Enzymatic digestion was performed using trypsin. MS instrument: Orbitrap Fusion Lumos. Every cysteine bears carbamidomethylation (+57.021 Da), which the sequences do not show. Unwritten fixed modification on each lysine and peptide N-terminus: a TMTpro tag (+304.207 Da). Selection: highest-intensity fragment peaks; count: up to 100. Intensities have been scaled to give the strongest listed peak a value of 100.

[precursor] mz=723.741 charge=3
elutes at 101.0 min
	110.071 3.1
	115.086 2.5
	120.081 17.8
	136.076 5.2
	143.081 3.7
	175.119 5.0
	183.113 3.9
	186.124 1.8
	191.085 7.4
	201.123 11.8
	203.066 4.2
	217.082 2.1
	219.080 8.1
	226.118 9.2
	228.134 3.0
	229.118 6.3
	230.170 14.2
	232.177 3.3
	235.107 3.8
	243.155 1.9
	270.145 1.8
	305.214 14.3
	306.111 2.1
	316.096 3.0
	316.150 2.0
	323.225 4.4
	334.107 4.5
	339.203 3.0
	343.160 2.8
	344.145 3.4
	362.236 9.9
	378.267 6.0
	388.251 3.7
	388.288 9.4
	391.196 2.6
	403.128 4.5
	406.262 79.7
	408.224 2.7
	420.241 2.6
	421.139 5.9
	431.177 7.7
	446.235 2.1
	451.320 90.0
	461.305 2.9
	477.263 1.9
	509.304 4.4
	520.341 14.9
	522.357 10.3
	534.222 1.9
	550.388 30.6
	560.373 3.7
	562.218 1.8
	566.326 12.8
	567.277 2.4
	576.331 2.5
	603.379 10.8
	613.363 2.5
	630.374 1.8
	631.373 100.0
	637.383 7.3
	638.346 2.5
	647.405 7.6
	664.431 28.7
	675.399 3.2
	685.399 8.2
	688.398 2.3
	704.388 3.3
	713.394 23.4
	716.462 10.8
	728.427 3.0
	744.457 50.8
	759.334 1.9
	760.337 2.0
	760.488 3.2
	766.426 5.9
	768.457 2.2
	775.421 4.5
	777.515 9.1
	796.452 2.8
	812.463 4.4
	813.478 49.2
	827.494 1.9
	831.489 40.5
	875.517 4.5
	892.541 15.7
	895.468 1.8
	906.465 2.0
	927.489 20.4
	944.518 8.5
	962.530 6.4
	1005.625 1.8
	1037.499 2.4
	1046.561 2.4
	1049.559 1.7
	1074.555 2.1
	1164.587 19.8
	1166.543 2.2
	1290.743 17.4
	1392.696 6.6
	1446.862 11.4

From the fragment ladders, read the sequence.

Precursor record: m/z 723.741 | charge 3+ | neutral mass 2168.201 Da.

y series from the C-terminal end, starting value H2O + H+ (19.018):
y1 451.320: +432.302 = K(+304.21)
y2 550.388: +99.068 = V
y3 664.431: +114.043 = N
y4 777.515: +113.084 = L/I
y5 892.541: +115.026 = D
y6 1005.625: +113.084 = L/I
The gap from the last y ion to the whole peptide (MH+) is 1163.58, which corresponds to a stretch that the mass alone does not identify

b ions read from the N-terminal end; the starting point is a proton (1.007):
b1 406.262: +405.255 = T with the terminal +304.21
b3 631.373: +225.111 = possibly P + Q
b4 744.457: +113.084 = L/I
b5 831.489: +87.032 = S
b6 962.530: +131.041 = M
b7 1049.559: +87.029 = S
b8 1164.587: +115.028 = D
b10 1392.696: +228.109 = possibly D + L/I, or E + V, or M + P

Combined: T[225.111]LSMSDLDLNVK. These steps give only the mass of each gap. L stands for leucine or isoleucine, which have the same mass.

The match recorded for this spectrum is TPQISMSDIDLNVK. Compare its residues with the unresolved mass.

225.111 Da is PQ, whose residues add up to 225.111.
Calculated mass 2168.201 Da; observed 2168.201 Da.

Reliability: 0.99
Fragment matches: 451.320 (y1 +K) | 550.388 (y2 +V) | 664.431 (y3 +N) | 777.515 (y4 +L) | 892.541 (y5 +D) | 1005.625 (y6 +I) | 406.262 (b1 +T) | 631.373 (b3 +PQ) | 744.457 (b4 +I) | 831.489 (b5 +S) | 962.530 (b6 +M) | 1049.559 (b7 +S) | 1164.587 (b8 +D) | 1392.696 (b10 +ID) | 647.405 (y3-NH3) | 760.488 (y4-NH3) | 875.517 (y5-NH3) | 613.363 (b3-H2O) | 813.478 (b5-H2O) | 944.518 (b6-H2O) | 378.267 (a1) | 603.379 (a3) | 716.462 (a4) | 183.113 (internal-IS-H2O) | 191.085 (internal-SM-CO) | 201.123 (internal-IS) | 203.066 (internal-SD) | 219.080 (internal-SM) | 226.118 (internal-PQ) | 228.134 (internal-LN) | 229.118 (internal-DI) | 306.111 (internal-SMS) | 316.096 (internal-MSD-H2O) | 316.150 (internal-SDI) | 334.107 (internal-MSD) | 339.203 (internal-PQI) | 343.160 (internal-DLN) | 344.145 (internal-DID) | 421.139 (internal-SMSD) | 431.177 (internal-SDID) | 305.214 (tag ion)
Probably mixed in: GFGFVDFNSEEDAK (3+, m/z 724.04): 509.304 (b2) | 522.357 (y2) | 566.326 (b3) | 637.383 (y3) | 713.394 (b4) | 766.426 (y4) | 812.463 (b5) | 895.468 (y5) | 927.489 (b6) | 1074.555 (b7)